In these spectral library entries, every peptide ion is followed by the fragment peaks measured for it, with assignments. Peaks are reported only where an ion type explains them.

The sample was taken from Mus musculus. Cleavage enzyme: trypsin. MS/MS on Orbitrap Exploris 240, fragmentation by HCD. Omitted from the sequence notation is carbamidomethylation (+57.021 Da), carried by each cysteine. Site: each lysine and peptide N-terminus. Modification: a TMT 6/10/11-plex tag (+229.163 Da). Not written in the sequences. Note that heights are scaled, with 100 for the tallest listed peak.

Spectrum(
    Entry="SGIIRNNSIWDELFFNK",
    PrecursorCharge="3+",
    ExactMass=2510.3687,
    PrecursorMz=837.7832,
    msms=[(120.079, 31, "immonium F"), (159.089, 31, "immonium W"), (230.166, 93, "cleaved tag"), (374.218, 9, "b2+"), (376.270, 47, "y1+"), (459.306, 9, "a3+"), (487.300, 29, "b3+"), (490.311, 50, "y2+"), (536.301, 24, "b8++"), (600.382, 22, "b4+"), (637.377, 57, "y3+"), (739.454, 9, "b5-NH3+"), (743.391, 100, "b11++"), (784.442, 58, "y4+"), (807.912, 64, "b12++"), (832.113, 13, "parent-NH3+++"), (864.455, 31, "b13++"), (897.527, 13, "y5+"), (1026.565, 26, "y6+"), (1054.568, 14, "b8-NH3+"), (1141.590, 18, "y7+"), (1156.687, 11, "a9+"), (1167.652, 17, "b9-NH3+"), (1184.674, 11, "b9+"), (1327.660, 24, "y8+"), (1328.658, 24, "y8+ isotope"), (1485.774, 21, "b11+")]
)
Posterior probability: 0.99

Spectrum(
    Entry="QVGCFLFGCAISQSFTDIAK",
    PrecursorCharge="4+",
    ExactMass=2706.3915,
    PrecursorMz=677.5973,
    msms=[(120.079, 100, "immonium F"), (133.041, 10, "immonium C(cam)"), (198.084, 10, "int SQ-H2O"), (201.120, 5, "int IS"), (216.094, 8, "int SQ"), (218.056, 5, "int GC"), (230.166, 10, "cleaved tag"), (232.071, 4, "int CA"), (289.092, 10, "int GCA"), (345.151, 6, "int CAI"), (358.223, 9, "b1+"), (365.122, 4, "int GCF"), (376.269, 30, "y1+"), (436.158, 4, "int FGCA"), (447.306, 69, "y2+"), (457.290, 9, "b2+"), (514.310, 12, "b3+"), (560.388, 22, "y3+"), (646.343, 10, "a4+"), (674.337, 47, "b4+"), (675.412, 21, "y4+"), (776.458, 18, "y5+"), (793.409, 16, "a5+"), (821.403, 60, "b5+"), (906.491, 5, "y6-NH3+"), (923.523, 5, "y6+"), (934.485, 37, "b6+"), (1010.555, 8, "y7+"), (1081.551, 7, "b7+"), (1138.568, 4, "b8+"), (1225.640, 6, "y9+"), (1369.634, 4, "b10+")]
)
Posterior probability: 0.99

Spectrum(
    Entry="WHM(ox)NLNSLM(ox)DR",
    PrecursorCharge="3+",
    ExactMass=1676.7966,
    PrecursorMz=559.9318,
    msms=[(110.070, 25, "immonium H"), (158.090, 8, "y1-NH3+"), (175.116, 49, "y1+"), (230.166, 39, "cleaved tag"), (277.154, 75, "b2++"), (290.142, 10, "y2+"), (350.670, 40, "b3++"), (373.177, 15, "y3-CH4SO+"), (388.248, 13, "a1+"), (407.691, 36, "b4++"), (416.243, 39, "b1+"), (486.259, 14, "y4-CH4SO+"), (525.305, 25, "a2+"), (553.300, 100, "b2+"), (573.290, 49, "y5-CH4SO+"), (636.336, 10, "b3-CH4SO+"), (637.288, 17, "y5+"), (687.330, 79, "y6-CH4SO+"), (750.376, 14, "b4-CH4SO+"), (751.325, 15, "y6+"), (800.412, 23, "y7-CH4SO+"), (914.453, 22, "y8-CH4SO+")]
)
Posterior probability: 0.99

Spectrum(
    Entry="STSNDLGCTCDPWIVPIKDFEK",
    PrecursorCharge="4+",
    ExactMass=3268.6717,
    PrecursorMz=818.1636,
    msms=[(120.079, 10, "immonium F"), (133.041, 10, "immonium C(cam)"), (159.089, 9, "immonium W"), (230.166, 24, "cleaved tag"), (256.140, 17, "int PW-CO"), (284.135, 37, "int PW"), (376.270, 16, "y1+"), (377.107, 6, "int TCD"), (397.218, 21, "int PWI"), (399.161, 8, "int DPW"), (418.242, 6, "b2+"), (505.274, 8, "b3+"), (505.310, 6, "y2+"), (619.316, 11, "b4+"), (652.375, 18, "y3+"), (667.897, 100, "y7++"), (683.417, 10, "int PIKD"), (717.431, 42, "y8++"), (734.340, 87, "b5+"), (767.401, 9, "y4+"), (773.970, 19, "y9++"), (847.422, 26, "b6+"), (867.010, 8, "y10++"), (904.443, 35, "b7+"), (915.537, 21, "y11++"), (1036.472, 9, "a8+"), (1064.470, 10, "b8+"), (1334.787, 37, "y7+"), (1433.857, 7, "y8+"), (1440.569, 15, "b11+")]
)
Posterior probability: 0.99